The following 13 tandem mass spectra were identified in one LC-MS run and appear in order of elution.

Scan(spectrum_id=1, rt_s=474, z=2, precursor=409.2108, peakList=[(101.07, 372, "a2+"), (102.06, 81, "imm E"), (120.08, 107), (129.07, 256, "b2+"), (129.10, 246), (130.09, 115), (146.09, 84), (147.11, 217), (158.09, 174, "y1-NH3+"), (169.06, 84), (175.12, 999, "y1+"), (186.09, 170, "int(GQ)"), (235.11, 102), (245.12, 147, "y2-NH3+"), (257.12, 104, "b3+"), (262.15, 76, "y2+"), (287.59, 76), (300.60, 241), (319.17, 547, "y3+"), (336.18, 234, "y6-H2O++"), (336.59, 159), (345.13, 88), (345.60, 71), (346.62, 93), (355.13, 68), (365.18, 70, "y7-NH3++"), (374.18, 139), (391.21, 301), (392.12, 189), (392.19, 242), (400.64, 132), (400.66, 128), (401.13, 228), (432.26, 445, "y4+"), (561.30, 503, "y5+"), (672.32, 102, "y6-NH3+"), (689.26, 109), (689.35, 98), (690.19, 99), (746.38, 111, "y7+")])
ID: AGQELGSR
Conf.: confident, 99%

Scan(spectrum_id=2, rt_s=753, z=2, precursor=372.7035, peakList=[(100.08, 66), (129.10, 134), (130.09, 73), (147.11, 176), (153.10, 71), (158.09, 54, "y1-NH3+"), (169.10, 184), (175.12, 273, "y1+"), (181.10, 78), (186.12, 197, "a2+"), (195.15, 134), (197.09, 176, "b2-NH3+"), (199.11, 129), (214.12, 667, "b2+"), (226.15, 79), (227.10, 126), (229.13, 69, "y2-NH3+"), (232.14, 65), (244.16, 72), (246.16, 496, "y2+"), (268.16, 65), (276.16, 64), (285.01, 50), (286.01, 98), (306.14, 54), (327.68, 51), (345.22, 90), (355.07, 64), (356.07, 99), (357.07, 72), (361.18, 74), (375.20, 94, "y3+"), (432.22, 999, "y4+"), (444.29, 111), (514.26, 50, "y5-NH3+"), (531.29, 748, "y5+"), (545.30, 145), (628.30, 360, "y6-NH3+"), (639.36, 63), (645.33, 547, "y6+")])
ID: VNVGEAR
Conf.: confident, 99%

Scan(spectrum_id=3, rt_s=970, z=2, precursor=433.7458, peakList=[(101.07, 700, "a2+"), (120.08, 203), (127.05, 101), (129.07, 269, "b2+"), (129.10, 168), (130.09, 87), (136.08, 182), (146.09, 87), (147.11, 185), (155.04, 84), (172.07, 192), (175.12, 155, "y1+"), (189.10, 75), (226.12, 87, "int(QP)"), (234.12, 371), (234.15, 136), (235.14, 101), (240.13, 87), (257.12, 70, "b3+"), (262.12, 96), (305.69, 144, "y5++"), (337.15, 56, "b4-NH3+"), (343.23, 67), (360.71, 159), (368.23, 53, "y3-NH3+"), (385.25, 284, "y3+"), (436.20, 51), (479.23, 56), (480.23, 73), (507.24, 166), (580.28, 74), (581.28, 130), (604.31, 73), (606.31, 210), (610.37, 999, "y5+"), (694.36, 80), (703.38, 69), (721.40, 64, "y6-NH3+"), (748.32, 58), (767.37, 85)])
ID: GAQPQPIR
Conf.: fairly confident, 95%

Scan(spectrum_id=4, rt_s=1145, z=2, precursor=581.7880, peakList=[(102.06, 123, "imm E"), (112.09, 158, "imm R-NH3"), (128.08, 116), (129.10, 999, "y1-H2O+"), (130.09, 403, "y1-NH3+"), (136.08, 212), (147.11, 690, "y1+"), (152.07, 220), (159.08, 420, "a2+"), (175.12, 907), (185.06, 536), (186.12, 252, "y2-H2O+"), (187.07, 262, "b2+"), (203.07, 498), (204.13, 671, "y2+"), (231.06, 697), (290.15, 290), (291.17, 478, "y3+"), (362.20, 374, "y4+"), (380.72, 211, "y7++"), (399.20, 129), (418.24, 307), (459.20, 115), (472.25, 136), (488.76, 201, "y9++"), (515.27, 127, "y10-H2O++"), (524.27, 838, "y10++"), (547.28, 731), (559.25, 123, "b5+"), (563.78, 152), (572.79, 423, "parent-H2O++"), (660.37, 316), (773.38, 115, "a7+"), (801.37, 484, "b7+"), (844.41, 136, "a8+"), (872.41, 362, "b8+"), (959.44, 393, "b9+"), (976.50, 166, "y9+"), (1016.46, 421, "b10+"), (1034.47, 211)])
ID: DATDRIEASGK
Conf.: confident, 99%

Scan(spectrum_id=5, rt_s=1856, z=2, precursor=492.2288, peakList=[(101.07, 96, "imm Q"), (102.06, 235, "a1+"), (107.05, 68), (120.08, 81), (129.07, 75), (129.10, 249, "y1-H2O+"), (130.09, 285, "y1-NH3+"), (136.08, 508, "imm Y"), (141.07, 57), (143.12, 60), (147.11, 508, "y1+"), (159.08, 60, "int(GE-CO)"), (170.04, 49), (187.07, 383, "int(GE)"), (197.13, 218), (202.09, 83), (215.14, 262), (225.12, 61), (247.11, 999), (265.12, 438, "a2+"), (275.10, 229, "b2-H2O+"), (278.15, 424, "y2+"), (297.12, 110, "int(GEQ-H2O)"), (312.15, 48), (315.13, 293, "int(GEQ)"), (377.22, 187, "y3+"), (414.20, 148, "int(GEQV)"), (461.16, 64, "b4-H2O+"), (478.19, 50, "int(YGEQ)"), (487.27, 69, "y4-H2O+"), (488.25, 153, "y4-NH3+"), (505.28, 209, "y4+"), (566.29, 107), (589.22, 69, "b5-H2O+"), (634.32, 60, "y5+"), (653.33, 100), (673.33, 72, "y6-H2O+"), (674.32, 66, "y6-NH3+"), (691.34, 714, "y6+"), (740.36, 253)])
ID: EYGEQVMK
Conf.: confident, 99%

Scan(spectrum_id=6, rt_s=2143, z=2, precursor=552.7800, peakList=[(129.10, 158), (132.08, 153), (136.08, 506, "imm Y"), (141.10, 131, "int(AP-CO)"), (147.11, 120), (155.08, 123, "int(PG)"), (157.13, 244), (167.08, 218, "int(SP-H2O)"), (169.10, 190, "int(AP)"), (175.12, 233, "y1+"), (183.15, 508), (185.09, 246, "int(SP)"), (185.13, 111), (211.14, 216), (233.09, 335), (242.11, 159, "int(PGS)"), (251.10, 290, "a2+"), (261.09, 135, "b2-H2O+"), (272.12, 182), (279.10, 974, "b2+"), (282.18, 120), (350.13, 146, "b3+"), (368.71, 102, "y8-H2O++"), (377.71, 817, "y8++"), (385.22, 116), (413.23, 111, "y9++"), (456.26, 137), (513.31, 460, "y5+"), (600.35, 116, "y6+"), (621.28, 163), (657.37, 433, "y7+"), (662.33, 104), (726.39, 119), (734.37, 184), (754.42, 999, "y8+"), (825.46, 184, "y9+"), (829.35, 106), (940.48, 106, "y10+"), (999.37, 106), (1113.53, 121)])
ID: YDAPGSPAVAR isolated at M+1
Conf.: fairly confident, 90%

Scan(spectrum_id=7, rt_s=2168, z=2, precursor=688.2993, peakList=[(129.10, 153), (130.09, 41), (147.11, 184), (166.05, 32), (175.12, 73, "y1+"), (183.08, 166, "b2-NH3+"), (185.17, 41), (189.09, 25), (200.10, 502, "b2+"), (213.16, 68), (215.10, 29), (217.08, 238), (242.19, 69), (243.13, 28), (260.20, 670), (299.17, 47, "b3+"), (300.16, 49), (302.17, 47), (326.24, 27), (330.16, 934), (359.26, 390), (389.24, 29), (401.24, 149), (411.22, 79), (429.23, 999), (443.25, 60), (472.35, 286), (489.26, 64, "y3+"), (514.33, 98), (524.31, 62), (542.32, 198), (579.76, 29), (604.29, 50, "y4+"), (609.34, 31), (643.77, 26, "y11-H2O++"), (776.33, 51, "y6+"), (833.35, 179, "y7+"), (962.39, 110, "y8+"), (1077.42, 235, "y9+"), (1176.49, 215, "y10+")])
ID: AQVDEGGDDWQR
Conf.: confident, 99%

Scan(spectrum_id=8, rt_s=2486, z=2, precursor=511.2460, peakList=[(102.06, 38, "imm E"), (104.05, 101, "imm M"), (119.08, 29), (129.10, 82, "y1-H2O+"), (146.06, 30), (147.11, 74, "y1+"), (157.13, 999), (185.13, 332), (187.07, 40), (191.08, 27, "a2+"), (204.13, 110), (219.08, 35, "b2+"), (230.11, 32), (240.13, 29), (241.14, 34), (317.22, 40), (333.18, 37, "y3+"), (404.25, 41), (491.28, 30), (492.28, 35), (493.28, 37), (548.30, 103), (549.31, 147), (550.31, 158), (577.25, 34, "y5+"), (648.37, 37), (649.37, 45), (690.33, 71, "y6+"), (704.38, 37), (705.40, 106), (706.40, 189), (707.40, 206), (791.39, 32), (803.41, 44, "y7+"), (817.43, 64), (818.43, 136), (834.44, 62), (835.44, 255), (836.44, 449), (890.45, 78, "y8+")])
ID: MSIIEDGEK
Conf.: fairly confident, 90%

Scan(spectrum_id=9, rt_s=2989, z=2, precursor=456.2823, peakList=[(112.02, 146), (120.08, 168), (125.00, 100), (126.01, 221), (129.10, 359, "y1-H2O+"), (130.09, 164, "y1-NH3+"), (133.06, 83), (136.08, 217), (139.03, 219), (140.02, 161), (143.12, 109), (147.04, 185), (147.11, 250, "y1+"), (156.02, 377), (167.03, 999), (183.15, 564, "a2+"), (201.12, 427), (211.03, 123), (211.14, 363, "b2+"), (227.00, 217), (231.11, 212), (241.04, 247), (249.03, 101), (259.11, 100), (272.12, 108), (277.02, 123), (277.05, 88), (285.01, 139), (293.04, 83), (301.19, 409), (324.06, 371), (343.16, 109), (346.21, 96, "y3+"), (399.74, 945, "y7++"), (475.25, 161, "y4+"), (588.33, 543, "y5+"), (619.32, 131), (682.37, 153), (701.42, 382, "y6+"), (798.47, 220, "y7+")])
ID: LPIIEAQK
Conf.: confident, 99%

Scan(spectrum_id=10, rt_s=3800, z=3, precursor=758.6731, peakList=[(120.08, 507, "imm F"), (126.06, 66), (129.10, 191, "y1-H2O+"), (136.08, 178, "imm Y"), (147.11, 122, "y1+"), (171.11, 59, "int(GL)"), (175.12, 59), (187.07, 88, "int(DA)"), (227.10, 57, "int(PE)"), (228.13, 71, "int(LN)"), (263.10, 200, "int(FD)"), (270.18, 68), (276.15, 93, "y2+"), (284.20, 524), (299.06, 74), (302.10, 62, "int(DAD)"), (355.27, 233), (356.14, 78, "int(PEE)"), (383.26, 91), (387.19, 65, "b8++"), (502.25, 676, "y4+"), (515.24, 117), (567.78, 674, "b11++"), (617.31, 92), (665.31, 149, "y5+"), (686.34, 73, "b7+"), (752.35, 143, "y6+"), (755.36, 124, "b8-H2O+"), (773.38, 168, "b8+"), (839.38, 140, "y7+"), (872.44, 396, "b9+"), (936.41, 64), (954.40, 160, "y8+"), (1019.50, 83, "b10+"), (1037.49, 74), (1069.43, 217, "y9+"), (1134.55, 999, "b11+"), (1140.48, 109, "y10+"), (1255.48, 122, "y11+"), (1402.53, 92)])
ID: KTGGLNDSVFDADDSSYPEEK
Conf.: confident, 99%

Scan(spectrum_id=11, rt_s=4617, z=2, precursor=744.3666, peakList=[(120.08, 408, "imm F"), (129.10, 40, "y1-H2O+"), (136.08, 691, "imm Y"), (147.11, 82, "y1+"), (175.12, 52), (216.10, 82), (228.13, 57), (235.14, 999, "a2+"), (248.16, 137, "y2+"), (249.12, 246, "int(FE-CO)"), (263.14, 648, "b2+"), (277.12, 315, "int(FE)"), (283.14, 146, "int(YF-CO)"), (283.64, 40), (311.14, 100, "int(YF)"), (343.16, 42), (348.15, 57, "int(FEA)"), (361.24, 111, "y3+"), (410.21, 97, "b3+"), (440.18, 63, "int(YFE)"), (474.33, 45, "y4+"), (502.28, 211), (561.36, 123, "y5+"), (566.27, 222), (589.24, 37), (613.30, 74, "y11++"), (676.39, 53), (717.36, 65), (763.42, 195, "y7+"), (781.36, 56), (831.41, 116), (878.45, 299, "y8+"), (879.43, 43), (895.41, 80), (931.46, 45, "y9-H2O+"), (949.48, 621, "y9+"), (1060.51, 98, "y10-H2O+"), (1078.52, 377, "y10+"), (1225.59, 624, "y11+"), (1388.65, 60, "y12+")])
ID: VYFEADSDSLLTK
Conf.: confident, 99%

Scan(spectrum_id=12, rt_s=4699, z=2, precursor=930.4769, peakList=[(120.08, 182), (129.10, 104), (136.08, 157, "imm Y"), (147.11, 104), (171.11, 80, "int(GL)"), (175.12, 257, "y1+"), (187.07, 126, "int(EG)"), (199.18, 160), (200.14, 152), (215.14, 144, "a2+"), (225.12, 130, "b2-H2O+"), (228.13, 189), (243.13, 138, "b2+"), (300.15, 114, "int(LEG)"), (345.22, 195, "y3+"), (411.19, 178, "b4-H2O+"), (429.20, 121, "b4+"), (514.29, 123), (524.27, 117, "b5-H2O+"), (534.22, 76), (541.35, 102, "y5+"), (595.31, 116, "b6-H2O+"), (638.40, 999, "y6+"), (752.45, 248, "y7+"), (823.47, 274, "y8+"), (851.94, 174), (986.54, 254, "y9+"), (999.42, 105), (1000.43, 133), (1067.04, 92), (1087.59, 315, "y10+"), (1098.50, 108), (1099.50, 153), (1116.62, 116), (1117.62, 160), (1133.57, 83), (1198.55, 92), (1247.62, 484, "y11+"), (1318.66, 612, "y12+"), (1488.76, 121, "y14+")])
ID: ELEGLAC[Carbamidomethyl]TYANPPVAVR
Conf.: fairly confident, 90%

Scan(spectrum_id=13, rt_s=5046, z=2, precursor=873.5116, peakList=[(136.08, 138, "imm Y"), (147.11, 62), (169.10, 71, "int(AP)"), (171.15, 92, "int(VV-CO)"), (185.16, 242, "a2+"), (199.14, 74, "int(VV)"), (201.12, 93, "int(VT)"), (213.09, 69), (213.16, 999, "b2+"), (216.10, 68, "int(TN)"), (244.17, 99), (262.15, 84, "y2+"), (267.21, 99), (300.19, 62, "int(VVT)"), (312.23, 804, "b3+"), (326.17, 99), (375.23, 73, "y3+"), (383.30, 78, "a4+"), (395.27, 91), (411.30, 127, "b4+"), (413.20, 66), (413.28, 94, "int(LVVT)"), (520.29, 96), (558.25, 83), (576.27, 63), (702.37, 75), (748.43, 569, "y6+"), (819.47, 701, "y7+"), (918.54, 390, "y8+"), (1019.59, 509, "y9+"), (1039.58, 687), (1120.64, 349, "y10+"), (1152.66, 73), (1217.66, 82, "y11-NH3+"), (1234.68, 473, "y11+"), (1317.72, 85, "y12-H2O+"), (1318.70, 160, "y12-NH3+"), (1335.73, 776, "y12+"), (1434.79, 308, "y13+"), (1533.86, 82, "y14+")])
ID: VLVVTNTTVAPLYLSR
Conf.: confident, 99%

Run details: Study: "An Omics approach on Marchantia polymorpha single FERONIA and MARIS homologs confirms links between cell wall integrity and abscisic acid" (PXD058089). The biological material was derived from Marchantia polymorpha. Sample conditions: run type: fraction series; material: thallus with rhizoids; pooled conditions: Tak-1, Tak-2, Mpfer-1, Mpmri-1; extract: strong cation exchange fractionation; fraction: SCX fraction 5. Protease: trypsin. Mass spectrometer Q Exactive Plus, fragmentation HCD.